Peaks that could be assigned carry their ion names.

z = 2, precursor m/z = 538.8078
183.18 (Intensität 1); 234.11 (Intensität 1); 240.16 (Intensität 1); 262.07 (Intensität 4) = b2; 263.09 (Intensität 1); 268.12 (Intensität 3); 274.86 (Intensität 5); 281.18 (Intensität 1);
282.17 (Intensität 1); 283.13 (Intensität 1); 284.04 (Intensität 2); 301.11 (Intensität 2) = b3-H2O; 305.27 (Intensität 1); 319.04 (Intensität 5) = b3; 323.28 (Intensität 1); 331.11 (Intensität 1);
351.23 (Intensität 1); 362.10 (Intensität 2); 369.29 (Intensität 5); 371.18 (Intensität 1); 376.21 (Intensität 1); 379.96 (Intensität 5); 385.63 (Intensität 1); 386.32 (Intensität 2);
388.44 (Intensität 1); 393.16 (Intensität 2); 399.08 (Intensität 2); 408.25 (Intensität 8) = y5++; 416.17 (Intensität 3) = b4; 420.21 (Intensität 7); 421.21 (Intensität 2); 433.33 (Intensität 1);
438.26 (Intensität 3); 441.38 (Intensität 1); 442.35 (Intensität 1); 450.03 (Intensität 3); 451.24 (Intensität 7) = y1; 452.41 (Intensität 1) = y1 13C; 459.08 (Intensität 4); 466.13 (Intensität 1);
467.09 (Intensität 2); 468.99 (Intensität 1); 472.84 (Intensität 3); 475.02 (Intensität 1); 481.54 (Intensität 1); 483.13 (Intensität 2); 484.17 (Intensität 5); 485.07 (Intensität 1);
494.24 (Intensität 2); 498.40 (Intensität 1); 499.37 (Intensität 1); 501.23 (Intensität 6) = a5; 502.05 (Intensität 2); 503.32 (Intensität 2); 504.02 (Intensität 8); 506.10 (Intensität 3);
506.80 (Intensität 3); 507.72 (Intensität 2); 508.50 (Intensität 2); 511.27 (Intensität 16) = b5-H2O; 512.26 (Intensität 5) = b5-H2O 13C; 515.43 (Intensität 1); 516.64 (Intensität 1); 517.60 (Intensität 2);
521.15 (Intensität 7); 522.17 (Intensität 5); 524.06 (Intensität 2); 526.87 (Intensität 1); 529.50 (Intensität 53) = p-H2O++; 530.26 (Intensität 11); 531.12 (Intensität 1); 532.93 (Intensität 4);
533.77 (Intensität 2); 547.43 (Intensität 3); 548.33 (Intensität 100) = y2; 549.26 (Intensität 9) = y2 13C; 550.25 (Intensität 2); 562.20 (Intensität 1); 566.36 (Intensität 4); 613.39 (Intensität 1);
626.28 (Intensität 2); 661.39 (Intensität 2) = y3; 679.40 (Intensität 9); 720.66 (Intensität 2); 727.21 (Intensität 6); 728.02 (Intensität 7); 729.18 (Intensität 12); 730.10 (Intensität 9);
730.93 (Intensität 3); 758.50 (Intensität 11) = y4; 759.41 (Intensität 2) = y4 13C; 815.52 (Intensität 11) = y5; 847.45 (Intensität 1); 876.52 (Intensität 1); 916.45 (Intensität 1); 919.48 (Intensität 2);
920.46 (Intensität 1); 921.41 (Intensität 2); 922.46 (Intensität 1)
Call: C[+57.0215]TGPLPK[+304.2071] - confident
PTMs: carbamidomethylation on C1 and a TMTpro tag on K7; Elemental formula: C41[13C]7H82N10[15N]2O13S; Precursor mass error: -0.9 ppm; Intensity explained: 53%; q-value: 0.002; Protein: Sorting nexin-9 (SNX9, Q9Y5X1); Location: 427-433; Species: Homo sapiens; Neutral mass: 1075.601 Da; Residues the ladder does not order: C1-T2

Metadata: Material from Homo sapiens was analysed. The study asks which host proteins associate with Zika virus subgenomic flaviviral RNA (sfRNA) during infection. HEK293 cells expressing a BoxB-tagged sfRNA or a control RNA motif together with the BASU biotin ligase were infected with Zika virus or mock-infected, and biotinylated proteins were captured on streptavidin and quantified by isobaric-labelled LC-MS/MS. Digest: trypsin. Tandem mass spectra were obtained on Q Exactive HF by means of CID fragmentation. MS2 resolution: low (0.5 m/z tolerance).